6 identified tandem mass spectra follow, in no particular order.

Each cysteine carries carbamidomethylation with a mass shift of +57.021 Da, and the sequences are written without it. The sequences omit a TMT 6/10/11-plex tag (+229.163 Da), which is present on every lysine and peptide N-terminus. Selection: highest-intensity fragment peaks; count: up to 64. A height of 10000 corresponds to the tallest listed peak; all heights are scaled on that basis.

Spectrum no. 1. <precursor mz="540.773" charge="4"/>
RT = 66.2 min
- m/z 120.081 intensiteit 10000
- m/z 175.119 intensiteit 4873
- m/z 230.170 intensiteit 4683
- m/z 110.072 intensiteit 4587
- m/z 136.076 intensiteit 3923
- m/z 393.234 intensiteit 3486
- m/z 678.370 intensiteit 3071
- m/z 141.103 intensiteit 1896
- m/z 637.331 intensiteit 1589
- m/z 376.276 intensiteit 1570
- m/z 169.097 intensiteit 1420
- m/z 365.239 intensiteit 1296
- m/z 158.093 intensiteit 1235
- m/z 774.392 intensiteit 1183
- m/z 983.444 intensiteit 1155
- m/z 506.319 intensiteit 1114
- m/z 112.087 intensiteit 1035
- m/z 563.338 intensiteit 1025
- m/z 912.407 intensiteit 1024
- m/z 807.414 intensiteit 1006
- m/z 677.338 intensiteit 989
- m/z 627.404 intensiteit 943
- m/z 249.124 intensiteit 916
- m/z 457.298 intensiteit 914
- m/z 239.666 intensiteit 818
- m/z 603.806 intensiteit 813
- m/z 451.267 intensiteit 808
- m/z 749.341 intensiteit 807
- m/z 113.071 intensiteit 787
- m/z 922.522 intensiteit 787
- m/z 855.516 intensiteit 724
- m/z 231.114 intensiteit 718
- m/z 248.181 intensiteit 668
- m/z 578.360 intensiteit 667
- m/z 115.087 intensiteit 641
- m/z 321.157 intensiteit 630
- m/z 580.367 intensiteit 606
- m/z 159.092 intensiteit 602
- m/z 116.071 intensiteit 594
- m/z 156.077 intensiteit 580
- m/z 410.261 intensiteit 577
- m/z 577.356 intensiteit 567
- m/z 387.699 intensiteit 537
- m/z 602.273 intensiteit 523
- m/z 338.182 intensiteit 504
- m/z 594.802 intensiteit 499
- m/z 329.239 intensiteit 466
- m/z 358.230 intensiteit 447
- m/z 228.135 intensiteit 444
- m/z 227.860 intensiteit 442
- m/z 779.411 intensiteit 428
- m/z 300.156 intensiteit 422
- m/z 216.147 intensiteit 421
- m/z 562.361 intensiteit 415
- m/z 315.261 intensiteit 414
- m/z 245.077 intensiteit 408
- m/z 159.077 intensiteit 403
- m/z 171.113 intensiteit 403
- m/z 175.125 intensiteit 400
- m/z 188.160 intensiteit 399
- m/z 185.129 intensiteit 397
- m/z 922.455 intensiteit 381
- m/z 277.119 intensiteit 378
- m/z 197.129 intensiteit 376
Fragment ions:
- 175.119: y1 +R
- 338.182: y2 +Y
- 451.267: y3 +L
- 637.331: y5 +GE
- 774.392: y6 +H
- 387.699: y6++
- 603.806: y9++ +EFR
- 677.338: y10++ +F
- 393.234: b1 +Y
- 506.319: b2 +I
- 563.338: b3 +G
- 678.370: b4 +D
- 807.414: b5 +E
- 158.093: y1-NH3
- 321.157: y2-NH3
- 594.802: y9-H2O++
- 365.239: a1
- 779.411: a5
- 171.113: internal-IG
- 245.077: internal-DE
- 249.124: internal-EF-CO
- 277.119: internal-EF
- 300.156: internal-GEL
- 110.072: immonium H
- 112.087: immonium R-NH3
- 120.081: immonium F
- 136.076: immonium Y
- 230.170: cleaved tag
Interpretation: YIGDEFEFRHGELYR
Match probability: 0.99
Modifications: only the fixed ones | Formula: C97[13C]4H143N24[15N]O28 | Bond coverage: 11 of 14 | Measured neutral mass: 2159.063 Da

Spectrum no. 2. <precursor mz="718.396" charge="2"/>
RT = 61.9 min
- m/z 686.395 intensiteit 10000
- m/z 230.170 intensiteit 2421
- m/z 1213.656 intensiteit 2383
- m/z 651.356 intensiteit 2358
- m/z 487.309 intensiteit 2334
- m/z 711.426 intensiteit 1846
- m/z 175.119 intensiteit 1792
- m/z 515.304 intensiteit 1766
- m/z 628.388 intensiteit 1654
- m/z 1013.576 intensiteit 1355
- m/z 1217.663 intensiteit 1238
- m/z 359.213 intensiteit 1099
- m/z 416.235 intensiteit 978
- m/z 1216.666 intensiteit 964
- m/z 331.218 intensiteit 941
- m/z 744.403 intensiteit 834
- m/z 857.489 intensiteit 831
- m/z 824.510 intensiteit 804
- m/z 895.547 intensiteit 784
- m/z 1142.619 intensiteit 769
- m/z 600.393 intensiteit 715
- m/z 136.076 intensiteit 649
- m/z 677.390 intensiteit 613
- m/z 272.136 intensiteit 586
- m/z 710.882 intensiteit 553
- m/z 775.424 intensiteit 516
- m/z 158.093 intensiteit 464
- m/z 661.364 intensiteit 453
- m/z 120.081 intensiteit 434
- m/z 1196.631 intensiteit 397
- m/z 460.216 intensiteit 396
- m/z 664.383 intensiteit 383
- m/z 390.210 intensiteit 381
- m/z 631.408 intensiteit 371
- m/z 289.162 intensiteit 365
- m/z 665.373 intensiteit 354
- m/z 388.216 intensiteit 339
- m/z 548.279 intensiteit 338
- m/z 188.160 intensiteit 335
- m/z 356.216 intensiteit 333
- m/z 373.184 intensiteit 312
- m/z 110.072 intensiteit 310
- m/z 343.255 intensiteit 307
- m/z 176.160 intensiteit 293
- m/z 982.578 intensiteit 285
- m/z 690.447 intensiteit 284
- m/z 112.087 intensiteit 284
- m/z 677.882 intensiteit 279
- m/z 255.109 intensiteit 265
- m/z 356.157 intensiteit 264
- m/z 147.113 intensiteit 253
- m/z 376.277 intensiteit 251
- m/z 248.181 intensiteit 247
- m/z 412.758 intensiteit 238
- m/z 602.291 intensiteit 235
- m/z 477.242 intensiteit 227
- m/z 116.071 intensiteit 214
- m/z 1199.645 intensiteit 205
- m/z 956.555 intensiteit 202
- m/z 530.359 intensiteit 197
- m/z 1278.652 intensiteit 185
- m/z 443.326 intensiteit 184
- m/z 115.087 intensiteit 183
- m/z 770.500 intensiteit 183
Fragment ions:
- 175.119: y1 +R
- 289.162: y2 +N
- 390.210: y3 +T
- 477.242: y4 +S
- 548.279: y5 +A
- 661.364: y6 +L
- 359.213: b1 +E
- 416.235: b2 +G
- 515.304: b3 +V
- 628.388: b4 +L
- 775.424: b5 +M[Oxidation]
- 158.093: y1-NH3
- 272.136: y2-NH3
- 373.184: y3-NH3
- 460.216: y4-NH3
- 744.403: y7-CH4SO
- 857.489: y8-CH4SO
- 956.555: y9-CH4SO
- 1013.576: y10-CH4SO
- 711.426: b5-CH4SO
- 824.510: b6-CH4SO
- 895.547: b7-CH4SO
- 982.578: b8-CH4SO
- 331.218: a1
- 487.309: a3
- 600.393: a4
- 686.395: prec-CH4SO++
- 112.087: immonium R-NH3
- 230.170: cleaved tag
Interpretation: EGVLM[Oxidation]LASTNR
Match probability: 0.99
Modifications: oxidation on M5 | Formula: C57[13C]4H107N16[15N]O20S | Bond coverage: 10 of 10 | Taxon: Drosophila melanogaster | Measured neutral mass: 1434.777 Da

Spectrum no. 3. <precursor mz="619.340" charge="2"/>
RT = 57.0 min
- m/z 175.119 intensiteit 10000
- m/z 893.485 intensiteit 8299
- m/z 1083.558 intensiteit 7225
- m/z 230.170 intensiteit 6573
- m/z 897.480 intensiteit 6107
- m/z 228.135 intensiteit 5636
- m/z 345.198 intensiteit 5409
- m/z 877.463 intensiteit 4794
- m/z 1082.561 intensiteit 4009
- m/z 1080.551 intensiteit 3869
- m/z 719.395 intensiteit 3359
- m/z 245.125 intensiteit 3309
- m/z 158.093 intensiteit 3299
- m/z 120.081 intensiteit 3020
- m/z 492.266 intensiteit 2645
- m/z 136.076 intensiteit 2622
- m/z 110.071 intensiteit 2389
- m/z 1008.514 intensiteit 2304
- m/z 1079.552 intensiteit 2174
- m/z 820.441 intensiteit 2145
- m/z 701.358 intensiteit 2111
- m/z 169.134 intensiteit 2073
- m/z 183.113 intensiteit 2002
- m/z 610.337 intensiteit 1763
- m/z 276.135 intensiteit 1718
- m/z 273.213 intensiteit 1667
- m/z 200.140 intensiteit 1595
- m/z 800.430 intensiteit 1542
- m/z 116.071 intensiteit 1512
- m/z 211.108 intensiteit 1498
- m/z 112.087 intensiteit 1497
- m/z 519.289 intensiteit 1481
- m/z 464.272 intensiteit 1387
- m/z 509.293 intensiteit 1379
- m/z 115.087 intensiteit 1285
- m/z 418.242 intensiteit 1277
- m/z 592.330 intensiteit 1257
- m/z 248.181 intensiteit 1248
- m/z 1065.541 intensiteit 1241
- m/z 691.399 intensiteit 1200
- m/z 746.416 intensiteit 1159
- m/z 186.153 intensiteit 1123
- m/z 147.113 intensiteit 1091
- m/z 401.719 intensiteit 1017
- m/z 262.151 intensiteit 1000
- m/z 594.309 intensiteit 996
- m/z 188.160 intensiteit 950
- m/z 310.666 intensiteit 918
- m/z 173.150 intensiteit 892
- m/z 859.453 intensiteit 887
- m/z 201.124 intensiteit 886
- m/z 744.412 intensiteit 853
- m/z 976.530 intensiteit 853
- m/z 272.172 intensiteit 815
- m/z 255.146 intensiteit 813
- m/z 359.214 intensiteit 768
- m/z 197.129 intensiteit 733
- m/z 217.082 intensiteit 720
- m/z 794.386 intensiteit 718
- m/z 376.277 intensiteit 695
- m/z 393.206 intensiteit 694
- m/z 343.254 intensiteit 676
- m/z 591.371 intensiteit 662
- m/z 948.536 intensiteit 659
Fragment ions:
- 175.119: y1 +R
- 262.151: y2 +S
- 418.242: y4 +GV
- 519.289: y5 +T
- 746.416: y7 +QV
- 893.485: y8 +F
- 345.198: b1 +D
- 492.266: b2 +F
- 719.395: b4 +QV
- 820.441: b5 +T
- 877.463: b6 +G
- 976.530: b7 +V
- 158.093: y1-NH3
- 245.125: y2-NH3
- 859.453: b6-H2O
- 464.272: a2
- 592.330: a3
- 691.399: a4
- 948.536: a7
- 610.337: prec-H2O++
- 183.113: internal-VT-H2O
- 200.140: internal-QV-CO
- 201.124: internal-VT
- 228.135: internal-QV
- 276.135: internal-FQ
- 112.087: immonium R-NH3
- 120.081: immonium F
- 230.170: cleaved tag
Interpretation: DFQVTGVSR
Match probability: 0.99
Modifications: only the fixed ones | Formula: C51[13C]4H89N14[15N]O17 | Bond coverage: 7 of 8 | Taxon: Drosophila melanogaster | Measured neutral mass: 1236.665 Da

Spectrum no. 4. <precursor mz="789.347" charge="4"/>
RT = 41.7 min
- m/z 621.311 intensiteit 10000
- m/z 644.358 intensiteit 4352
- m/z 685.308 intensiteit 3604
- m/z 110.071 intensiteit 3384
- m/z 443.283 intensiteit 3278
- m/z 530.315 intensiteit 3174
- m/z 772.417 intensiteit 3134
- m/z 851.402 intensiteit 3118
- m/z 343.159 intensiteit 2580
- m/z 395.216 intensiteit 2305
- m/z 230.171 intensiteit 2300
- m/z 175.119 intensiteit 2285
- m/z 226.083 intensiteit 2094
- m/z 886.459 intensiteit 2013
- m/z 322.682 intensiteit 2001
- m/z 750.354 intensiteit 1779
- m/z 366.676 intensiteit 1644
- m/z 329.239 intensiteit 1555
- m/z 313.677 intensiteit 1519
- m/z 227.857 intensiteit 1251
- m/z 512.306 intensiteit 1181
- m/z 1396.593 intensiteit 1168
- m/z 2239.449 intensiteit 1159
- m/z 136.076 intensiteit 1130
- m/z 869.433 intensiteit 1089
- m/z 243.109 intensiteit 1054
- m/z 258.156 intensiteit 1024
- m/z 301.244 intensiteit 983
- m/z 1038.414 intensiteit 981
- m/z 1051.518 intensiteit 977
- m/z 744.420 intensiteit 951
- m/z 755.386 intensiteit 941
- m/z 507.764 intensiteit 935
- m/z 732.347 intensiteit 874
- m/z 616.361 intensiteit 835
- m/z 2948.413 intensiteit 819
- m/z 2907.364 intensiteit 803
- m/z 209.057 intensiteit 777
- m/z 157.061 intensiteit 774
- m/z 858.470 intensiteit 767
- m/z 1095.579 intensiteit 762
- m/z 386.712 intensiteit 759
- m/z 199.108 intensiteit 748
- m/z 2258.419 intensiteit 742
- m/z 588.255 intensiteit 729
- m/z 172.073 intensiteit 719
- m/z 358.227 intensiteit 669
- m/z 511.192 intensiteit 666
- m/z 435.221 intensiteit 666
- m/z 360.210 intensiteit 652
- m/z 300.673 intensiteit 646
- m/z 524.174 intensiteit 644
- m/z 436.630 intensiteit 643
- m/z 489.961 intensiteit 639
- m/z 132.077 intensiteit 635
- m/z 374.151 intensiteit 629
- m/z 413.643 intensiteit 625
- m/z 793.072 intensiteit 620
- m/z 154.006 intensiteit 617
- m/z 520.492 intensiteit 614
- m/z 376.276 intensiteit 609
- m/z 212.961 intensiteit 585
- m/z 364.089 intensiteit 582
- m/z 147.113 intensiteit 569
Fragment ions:
- 175.119: y1 +R
- 588.255: y4 +EHM[Oxidation]
- 685.308: y5 +P
- 343.159: y5++
- 329.239: b1 +V
- 443.283: b2 +N
- 530.315: b3 +S
- 644.358: b4 +N
- 772.417: b5 +Q
- 886.459: b6 +N
- 258.156: y2-CH4SO
- 395.216: y3-CH4SO
- 621.311: y5-CH4SO
- 750.354: y6-CH4SO
- 851.402: y7-CH4SO
- 1051.518: y9-CH4SO
- 1396.593: y12-CH4SO
- 512.306: b3-H2O
- 755.386: b5-NH3
- 869.433: b6-NH3
- 301.244: a1
- 616.361: a4
- 744.420: a5
- 858.470: a6
- 110.071: immonium H
- 230.171: cleaved tag
Interpretation: VNSNQNQNGNSNGHDDDSITEPEHM[Oxidation]R
Match probability: 0.90
Modifications: oxidation on M25 | Formula: C120[13C]4H193N42[15N]O52S | Bond coverage: 9 of 25 | Taxon: Drosophila melanogaster | Measured neutral mass: 3153.359 Da

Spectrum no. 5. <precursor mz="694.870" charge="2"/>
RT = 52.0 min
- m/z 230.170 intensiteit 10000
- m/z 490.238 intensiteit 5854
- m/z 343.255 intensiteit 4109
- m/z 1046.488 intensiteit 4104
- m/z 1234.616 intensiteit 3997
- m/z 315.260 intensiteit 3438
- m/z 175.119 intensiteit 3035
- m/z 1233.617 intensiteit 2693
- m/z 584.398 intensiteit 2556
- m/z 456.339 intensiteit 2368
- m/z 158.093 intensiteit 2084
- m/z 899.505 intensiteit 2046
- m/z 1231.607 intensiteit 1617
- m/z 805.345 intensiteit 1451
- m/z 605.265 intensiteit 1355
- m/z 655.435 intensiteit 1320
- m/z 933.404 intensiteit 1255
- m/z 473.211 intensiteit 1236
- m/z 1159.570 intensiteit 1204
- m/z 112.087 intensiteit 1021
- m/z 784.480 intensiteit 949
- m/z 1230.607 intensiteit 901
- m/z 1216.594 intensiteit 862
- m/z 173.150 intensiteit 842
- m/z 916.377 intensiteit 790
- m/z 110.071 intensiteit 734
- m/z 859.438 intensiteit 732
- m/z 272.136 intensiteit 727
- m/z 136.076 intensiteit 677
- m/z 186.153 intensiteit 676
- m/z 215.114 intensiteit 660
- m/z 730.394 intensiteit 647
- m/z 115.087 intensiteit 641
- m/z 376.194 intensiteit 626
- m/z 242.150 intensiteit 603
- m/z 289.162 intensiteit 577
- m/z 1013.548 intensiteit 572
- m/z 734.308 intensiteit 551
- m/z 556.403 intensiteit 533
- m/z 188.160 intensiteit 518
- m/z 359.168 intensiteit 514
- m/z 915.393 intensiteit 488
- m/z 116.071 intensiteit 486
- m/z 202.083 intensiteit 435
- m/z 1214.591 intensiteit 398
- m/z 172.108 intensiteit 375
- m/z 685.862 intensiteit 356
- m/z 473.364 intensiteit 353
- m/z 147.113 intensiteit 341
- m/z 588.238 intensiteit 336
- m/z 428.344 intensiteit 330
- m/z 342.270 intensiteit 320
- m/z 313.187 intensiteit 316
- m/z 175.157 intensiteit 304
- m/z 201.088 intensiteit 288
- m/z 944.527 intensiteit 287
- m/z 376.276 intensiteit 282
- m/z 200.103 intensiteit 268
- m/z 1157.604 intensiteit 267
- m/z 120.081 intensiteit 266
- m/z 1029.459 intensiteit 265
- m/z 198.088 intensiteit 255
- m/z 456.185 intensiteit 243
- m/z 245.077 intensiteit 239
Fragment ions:
- 175.119: y1 +R
- 289.162: y3 +GG
- 376.194: y4 +S
- 490.238: y5 +N
- 605.265: y6 +D
- 734.308: y7 +E
- 805.345: y8 +A
- 933.404: y9 +Q
- 1046.488: y10 +L
- 343.255: b1 +I
- 456.339: b2 +L
- 584.398: b3 +Q
- 655.435: b4 +A
- 784.480: b5 +E
- 899.505: b6 +D
- 1013.548: b7 +N
- 1157.604: b9 +SG
- 158.093: y1-NH3
- 215.114: y2-NH3
- 272.136: y3-NH3
- 359.168: y4-NH3
- 473.211: y5-NH3
- 588.238: y6-NH3
- 915.393: y9-H2O
- 916.377: y9-NH3
- 1029.459: y10-NH3
- 315.260: a1
- 428.344: a2
- 556.403: a3
- 685.862: prec-H2O++
- 172.108: internal-QA-CO
- 200.103: internal-QA
- 201.088: internal-AE
- 202.083: internal-NS
- 242.150: internal-LQ
- 245.077: internal-ED
- 313.187: internal-LQA
- 112.087: immonium R-NH3
- 230.170: cleaved tag
Interpretation: ILQAEDNSGGR
Match probability: 0.99
Modifications: only the fixed ones | Formula: C54[13C]4H98N17[15N]O21 | Bond coverage: 10 of 10 | Taxon: Drosophila melanogaster | Measured neutral mass: 1387.725 Da

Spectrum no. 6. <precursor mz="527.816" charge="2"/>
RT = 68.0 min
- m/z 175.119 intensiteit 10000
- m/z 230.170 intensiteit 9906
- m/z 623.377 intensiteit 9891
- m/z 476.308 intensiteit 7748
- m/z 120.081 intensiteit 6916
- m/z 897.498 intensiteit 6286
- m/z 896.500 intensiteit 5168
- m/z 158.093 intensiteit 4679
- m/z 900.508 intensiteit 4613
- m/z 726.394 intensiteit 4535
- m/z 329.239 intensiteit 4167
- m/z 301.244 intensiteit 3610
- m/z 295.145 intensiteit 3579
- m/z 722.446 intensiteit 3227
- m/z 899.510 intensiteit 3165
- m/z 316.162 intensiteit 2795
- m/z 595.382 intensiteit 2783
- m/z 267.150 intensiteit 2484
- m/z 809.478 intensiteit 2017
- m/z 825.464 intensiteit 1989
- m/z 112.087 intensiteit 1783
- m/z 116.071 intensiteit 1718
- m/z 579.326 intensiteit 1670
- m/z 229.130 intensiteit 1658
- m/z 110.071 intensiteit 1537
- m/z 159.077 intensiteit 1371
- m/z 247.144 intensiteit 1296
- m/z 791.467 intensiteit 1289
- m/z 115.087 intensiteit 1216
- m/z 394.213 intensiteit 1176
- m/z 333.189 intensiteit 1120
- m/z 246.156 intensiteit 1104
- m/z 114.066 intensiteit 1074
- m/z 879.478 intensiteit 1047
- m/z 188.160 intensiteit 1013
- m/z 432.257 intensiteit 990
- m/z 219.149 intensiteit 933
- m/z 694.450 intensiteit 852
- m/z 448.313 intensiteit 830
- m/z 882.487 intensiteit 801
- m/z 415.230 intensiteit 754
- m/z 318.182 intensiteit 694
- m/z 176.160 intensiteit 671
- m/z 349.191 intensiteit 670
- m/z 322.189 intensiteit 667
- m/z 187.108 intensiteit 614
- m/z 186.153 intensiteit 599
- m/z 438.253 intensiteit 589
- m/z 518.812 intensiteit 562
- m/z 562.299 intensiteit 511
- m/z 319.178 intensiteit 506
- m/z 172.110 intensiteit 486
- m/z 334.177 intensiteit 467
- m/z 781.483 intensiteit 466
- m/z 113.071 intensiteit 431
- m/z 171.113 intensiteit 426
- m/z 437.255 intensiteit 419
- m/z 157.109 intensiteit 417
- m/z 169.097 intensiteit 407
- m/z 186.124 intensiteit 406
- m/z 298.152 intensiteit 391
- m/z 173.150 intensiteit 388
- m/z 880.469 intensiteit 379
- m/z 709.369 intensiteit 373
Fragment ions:
- 175.119: y1 +R
- 246.156: y2 +A
- 333.189: y3 +S
- 432.257: y4 +V
- 579.326: y5 +F
- 726.394: y6 +F
- 329.239: b1 +V
- 476.308: b2 +F
- 623.377: b3 +F
- 722.446: b4 +V
- 809.478: b5 +S
- 157.109: y1-H2O
- 158.093: y1-NH3
- 229.130: y2-NH3
- 316.162: y3-NH3
- 415.230: y4-NH3
- 562.299: y5-NH3
- 709.369: y6-NH3
- 791.467: b5-H2O
- 301.244: a1
- 448.313: a2
- 595.382: a3
- 694.450: a4
- 781.483: a5
- 518.812: prec-H2O++
- 159.077: internal-SA
- 169.097: internal-VS-H2O
- 187.108: internal-VS
- 219.149: internal-FV-CO
- 247.144: internal-FV
- 267.150: internal-FF-CO
- 295.145: internal-FF
- 334.177: internal-FVS
- 394.213: internal-FFV
- 112.087: immonium R-NH3
- 120.081: immonium F
- 230.170: cleaved tag
Interpretation: VFFVSAR
Match probability: 0.99
Modifications: only the fixed ones | Formula: C48[13C]4H80N11[15N]O11 | Bond coverage: 6 of 6 | Measured neutral mass: 1053.617 Da

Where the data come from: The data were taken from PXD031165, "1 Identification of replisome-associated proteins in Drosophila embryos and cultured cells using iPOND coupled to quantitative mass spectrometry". Species sampled: Drosophila melanogaster. The sample: extract: iPOND streptavidin pull-down of EdU-labelled nascent chromatin; multiplexed conditions: EdU pulse and thymidine chase replicates. Enzyme used for proteolysis: trypsin. Fragmented by HCD.